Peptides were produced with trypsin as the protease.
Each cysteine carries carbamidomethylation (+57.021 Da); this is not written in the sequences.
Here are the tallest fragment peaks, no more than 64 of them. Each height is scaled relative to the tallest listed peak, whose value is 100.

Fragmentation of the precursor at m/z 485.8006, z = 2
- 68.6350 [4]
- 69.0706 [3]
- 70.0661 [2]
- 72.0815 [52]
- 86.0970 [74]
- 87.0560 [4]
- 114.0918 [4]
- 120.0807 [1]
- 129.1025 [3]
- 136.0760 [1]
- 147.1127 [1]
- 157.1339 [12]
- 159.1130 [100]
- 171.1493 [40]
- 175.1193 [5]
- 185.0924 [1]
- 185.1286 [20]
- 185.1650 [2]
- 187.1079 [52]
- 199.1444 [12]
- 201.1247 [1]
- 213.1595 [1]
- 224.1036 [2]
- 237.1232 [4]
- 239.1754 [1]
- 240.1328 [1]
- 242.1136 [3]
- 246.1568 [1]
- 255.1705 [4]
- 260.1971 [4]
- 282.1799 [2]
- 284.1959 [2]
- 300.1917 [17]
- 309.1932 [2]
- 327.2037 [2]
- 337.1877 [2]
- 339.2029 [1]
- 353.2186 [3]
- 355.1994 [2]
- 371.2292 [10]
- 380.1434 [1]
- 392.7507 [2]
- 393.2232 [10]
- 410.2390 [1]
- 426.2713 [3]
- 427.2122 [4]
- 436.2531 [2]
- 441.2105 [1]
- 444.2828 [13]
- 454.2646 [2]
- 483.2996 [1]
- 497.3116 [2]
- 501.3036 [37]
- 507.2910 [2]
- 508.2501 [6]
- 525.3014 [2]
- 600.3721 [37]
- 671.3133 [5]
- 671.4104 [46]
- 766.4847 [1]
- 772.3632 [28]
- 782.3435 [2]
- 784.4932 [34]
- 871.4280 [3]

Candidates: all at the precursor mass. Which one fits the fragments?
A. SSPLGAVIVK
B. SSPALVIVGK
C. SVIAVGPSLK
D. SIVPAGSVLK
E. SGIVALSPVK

C; SVIAVGPSLK. In terms of matched b and y ions, the counts are 1 for A, 1 for B, 11 for C, 6 for D and 1 for E.

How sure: 99%
Labelled peaks: 70.07 is imm. P, 72.08 is imm. V, 86.10 is imm. L/I, 129.10 is y1-18, 147.11 is y1, 157.13 is int(IA-28), 159.11 is a2, 185.09 is int(PS), 185.13 is int(IA), 185.17 is int(VI-28), 187.11 is b2, 201.12 is int(SL), 213.16 is int(VI), 224.10 is int(GPS-18), 242.11 is int(GPS), 260.20 is y2, 282.18 is b3-18, 284.20 is int(VIA), 300.19 is b3, 327.20 is y7-18^2, 353.22 is b4-18, 355.20 is int(GPSL), 371.23 is b4, 392.75 is y8^2, 426.27 is y4-18, 444.28 is y4, 501.30 is y5, 600.37 is y6, 671.41 is y7, 766.48 is y8-18, 784.49 is y8
Likely interfering peptide: VVTYDFAR, 2+, precursor 485.75. Ions: 175.12 is y1, 199.14 is b2, 246.16 is y2, 393.22 is y3, 508.25 is y4, 671.31 is y5, 772.36 is y6, 871.43 is y7